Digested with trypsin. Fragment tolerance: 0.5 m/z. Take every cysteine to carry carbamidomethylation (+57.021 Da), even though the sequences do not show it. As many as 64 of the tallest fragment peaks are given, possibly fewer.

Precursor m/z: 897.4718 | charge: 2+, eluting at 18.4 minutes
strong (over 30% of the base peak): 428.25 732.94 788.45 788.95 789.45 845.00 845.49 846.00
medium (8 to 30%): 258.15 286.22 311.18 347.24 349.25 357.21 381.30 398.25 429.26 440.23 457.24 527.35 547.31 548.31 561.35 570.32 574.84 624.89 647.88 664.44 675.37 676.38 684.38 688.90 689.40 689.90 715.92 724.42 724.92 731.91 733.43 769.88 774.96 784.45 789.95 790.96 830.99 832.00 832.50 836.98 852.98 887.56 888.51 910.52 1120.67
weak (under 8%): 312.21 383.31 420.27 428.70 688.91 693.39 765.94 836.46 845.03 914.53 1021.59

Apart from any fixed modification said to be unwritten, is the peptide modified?
No, none to report.

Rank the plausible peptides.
{"NLEAPLRDPIQEAQLS": 0.99}

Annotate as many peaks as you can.
347.24: y3, 357.21: b3, 428.25: b4, 547.31: y5, 675.37: y6, 676.38: y6 isotope, 688.91: b12^2, 788.45: y7, 845.00: b15^2, 888.51: p-H2O^2

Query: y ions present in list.
y3, y5, y6 and y7.